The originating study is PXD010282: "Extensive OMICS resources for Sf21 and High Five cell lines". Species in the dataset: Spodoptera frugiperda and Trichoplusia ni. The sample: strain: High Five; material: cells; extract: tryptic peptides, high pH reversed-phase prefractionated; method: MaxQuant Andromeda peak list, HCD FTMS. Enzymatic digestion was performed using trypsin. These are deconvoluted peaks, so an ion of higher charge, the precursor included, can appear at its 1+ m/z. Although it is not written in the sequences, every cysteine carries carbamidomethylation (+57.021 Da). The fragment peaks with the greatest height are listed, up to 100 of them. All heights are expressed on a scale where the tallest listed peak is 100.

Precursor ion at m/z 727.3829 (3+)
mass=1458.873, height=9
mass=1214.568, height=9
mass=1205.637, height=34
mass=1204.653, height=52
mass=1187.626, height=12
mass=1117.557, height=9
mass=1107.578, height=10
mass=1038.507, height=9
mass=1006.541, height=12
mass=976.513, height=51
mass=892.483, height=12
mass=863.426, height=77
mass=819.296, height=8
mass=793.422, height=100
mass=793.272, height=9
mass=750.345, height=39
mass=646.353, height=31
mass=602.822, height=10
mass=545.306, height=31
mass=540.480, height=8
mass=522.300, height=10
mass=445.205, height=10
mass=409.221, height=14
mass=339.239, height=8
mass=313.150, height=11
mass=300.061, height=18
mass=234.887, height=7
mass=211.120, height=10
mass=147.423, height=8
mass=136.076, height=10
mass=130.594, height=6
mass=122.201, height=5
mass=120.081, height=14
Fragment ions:
| m/z | ion |
|---|---|
| 545.306 | y5 |
| 646.353 | y6 +T |
| 793.422 | y7 +F |
| 892.483 | y8 +V |
| 1006.541 | y9 +N |
| 1107.578 | y10 +T |
| 602.822 | y11(2+) +P |
| 409.221 | b4 |
| 750.345 | b7 +PDE |
| 863.426 | b8 +I |
| 976.513 | b9 +L |
| 313.150 | int. PTN |
| 120.081 | immonium F |
Sequence: VTHAPDEILPTNVFTGEIAR
Reliability: confident, 99%
Chemical formula: C97H154N26O31
Monoisotopic mass: 2179.1273 Da
Error: -0.2 ppm
Matched intensity: 62%
Cleavages seen: 10 of 19
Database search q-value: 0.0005
Protein match: NADPH--cytochrome P450 reductase (LOC113507001, A0A7E5WXT0)
Organism: Trichoplusia ni
Neutral mass: 2179.127 Da
Cleavage: one end was not made by the enzyme
Order taken from the database: V1-A4, P5-E7, G16-R20